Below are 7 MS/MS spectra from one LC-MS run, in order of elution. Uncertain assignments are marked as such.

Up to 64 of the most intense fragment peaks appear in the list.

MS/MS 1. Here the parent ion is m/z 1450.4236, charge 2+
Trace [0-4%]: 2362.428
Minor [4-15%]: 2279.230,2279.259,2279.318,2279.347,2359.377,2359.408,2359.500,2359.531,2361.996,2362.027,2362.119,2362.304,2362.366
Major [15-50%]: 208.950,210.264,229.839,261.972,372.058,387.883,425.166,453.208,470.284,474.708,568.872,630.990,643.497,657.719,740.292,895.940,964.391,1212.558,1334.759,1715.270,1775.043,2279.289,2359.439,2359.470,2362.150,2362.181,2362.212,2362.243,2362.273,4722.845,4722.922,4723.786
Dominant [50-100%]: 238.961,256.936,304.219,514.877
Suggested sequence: unassigned

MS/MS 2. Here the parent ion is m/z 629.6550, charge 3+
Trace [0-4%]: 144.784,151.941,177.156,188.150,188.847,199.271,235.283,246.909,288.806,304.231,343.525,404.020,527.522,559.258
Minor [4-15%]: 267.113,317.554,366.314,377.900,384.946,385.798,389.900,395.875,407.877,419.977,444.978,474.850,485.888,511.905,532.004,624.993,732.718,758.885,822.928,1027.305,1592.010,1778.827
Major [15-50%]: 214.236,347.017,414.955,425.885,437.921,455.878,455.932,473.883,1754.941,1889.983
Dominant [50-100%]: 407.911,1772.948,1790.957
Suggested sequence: none found

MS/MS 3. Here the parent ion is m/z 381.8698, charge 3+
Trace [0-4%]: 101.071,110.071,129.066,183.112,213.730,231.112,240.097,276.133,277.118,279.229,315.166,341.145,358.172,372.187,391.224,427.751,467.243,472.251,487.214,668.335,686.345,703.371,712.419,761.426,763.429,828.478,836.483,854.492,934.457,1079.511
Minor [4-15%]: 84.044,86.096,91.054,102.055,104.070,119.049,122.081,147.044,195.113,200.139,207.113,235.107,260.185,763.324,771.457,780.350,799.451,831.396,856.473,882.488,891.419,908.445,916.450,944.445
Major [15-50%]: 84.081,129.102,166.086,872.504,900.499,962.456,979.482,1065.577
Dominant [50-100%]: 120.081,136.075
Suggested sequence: unassigned

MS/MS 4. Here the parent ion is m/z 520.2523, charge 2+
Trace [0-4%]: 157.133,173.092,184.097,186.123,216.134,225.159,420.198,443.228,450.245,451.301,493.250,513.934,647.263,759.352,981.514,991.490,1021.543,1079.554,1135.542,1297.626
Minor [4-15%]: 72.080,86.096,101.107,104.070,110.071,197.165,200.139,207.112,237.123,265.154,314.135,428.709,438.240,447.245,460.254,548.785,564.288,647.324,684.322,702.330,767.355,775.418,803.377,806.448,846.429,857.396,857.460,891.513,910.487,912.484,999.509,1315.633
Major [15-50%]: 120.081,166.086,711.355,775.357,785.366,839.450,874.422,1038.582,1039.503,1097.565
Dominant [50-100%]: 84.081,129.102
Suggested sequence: HTHPTQTAF (tentative, 60%)
Fragment annotation: {"785.366": "b_7-H2O", "120.081": "imm F", "166.086": "y_1", "874.422": "b_8", "110.071": "imm H", "237.123": "y_2", "803.377": "b_7", "428.709": "b_8-H2O++", "684.322": "b_6-H2O", "702.330": "b_6"}

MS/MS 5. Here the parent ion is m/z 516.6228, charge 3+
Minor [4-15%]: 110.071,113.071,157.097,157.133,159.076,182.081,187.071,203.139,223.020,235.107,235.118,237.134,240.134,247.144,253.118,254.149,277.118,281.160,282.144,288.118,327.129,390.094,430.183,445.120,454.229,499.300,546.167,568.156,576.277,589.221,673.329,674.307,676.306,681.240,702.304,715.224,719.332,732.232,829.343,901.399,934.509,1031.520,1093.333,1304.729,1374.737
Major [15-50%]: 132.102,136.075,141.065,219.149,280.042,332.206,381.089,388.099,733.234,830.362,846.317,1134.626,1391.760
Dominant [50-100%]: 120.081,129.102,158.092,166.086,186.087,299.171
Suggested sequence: GVSGLTVEQFRKIN (doubtful, 30%); alternatively VGTWLGLLNGKVGSF (doubtful, 5%)
The evidence is split between these peptides.
Fragment annotation (top candidate): {"120.081": "imm F", "129.102": "a_2", "1391.760": "y_12", "1134.626": "y_9", "1374.737": "y_12-NH3", "157.097": "b_2", "934.509": "y_7", "1304.729": "y_11"}

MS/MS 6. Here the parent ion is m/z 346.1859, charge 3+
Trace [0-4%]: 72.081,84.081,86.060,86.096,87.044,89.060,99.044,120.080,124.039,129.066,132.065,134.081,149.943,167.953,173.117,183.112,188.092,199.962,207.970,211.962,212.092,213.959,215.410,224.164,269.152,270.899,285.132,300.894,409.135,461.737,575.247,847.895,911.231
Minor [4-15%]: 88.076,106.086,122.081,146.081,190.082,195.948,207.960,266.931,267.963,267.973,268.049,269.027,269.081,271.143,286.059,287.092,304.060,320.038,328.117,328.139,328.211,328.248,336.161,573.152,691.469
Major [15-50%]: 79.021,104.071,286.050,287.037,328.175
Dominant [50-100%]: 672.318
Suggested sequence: none found

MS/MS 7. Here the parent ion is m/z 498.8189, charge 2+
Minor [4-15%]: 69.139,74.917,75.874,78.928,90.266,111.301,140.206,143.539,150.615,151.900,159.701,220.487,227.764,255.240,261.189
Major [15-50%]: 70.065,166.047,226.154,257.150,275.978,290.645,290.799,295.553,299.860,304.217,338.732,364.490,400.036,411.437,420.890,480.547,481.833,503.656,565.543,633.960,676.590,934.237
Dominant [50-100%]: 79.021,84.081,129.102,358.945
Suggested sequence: no reliable match

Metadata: The study covers Homo sapiens and Human immunodeficiency virus 1. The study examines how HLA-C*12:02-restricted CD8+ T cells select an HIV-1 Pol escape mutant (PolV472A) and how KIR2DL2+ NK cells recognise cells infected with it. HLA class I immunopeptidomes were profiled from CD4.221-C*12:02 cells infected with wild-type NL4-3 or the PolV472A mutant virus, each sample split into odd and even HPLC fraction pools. The peptides were measured without protease digestion. MS instrument: Q Exactive HF.